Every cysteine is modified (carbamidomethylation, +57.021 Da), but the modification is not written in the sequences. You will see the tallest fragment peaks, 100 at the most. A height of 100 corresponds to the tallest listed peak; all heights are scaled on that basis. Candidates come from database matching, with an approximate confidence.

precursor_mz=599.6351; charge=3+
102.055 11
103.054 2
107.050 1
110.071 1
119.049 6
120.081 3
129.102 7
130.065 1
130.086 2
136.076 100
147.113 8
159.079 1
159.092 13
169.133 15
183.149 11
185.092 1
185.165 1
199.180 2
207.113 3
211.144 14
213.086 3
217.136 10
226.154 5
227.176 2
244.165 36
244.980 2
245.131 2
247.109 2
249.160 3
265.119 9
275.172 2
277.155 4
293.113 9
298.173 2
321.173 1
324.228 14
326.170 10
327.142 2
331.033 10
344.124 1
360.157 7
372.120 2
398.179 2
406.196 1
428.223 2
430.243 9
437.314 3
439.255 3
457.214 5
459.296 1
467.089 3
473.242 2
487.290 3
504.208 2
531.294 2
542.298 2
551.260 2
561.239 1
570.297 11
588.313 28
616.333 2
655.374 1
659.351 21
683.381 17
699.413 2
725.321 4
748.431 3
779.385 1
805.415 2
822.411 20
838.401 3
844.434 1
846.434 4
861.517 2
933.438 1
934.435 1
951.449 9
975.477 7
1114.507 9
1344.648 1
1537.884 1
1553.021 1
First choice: LMDPLLYEYAGTWPK, probability 0.99
Modified residues: none | Formula: C86H125N17O23S | Calculated mass: 1795.8855 Da | Cleavages seen: 13 of 14 | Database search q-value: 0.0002
Peaks accounted for: 102.06: imm. E, 129.10: y_1-H2O, 130.09: y_1-NH3, 136.08: imm. Y, 147.11: y_1, 159.09: imm. W, 183.15: int(PL-CO), 185.09: int(DP-CO), 199.18: int(LL-CO), 207.11: y_3-NH3++, 211.14: int(PL), 213.09: int(DP), 217.14: a_2, 226.15: y_2-H2O, 227.18: int(LL), 244.17: y_2, 245.13: b_2, 249.16: int(LY-CO), 265.12: int(YE-CO), 277.16: int(LY), 293.11: int(YE), 321.17: y_6-H2O++, 324.23: int(PLL), 326.17: int(DPL), 344.12: int(MDP), 360.16: b_3, 406.20: int(LYE), 430.24: y_3, 439.26: int(DPLL), 457.21: b_4, 487.29: int(PLLY), 531.29: y_4, 542.30: a_5, 570.30: b_5, 588.31: y_5, 616.33: int(PLLYE), 659.35: y_6, 683.38: b_6, 822.41: y_7, 846.43: b_7, 933.44: y_8-H2O, 934.44: y_8-NH3, 951.45: y_8, 975.48: b_8, 1114.51: y_9

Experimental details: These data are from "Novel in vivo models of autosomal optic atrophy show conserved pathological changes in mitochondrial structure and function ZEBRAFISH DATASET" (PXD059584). Biological source: Danio rerio. The peptides come from proteins digested with trypsin. Mass spectrometer: Q Exactive. Fragments with a clear isotope pattern were recalculated as singly charged ions.